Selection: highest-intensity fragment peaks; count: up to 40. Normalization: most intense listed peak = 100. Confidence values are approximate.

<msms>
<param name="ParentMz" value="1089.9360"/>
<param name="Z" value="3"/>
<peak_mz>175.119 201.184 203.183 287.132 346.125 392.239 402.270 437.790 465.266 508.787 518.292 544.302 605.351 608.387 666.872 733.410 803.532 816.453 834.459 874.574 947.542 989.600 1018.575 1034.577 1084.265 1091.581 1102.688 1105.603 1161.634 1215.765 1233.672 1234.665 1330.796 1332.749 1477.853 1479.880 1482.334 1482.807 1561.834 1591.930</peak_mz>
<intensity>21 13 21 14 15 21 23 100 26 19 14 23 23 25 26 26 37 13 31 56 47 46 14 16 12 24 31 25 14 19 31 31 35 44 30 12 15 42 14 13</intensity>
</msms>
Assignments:
- 175.119: y1 +R
- 803.532: y4 +PVK[iTRAQ8plex]
- 402.270: y4++
- 874.574: y5 +A
- 437.790: y5++
- 989.600: y6 +D
- 1102.688: y7 +L
- 1215.765: y8 +L
- 608.387: y8++
- 1330.796: y9 +D
- 1477.853: y10 +F
- 392.239: b1 +[iTRAQ8plex]-S
- 605.351: b4 +GGV
- 733.410: b6 +GA
- 834.459: b7 +T
- 947.542: b8 +I
- 1034.577: b9 +S
- 1105.603: b10 +A
- 1233.672: b11 +Q
- 1332.749: b12 +V
- 816.453: b7-H2O
- 1084.265: precursor-NH3+++
- 287.132: internal-SAQ
- 346.125: internal-SEE
- 1234.665: b11 13C
Call: [iTRAQ8plex]-SGGVGATISAQVSEELFDLLDAPVK[iTRAQ8plex]R
Reliability: confident
Competing matches: nothing close
Modifications: an iTRAQ 8-plex tag on the N-terminus and an iTRAQ 8-plex tag on K25 | Monoisotopic mass: 3266.7972 Da | Precursor mass error: -3.4 ppm | Explained intensity: 73% | Cleavages seen: 17 of 25 | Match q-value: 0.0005 | Protein: Transketolase-like pyrimidine-binding domain-containing protein (PTTT1_LOCUS10508, A0A8J9SH34) | Species: Phaeodactylum tricornutum

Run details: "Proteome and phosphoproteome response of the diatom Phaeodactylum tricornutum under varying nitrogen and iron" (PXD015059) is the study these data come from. The sample is from Phaeodactylum tricornutum. Sample details: material: cells. Peptides were generated by digestion with trypsin. Measurements were performed with LTQ Orbitrap Velos as the instrument.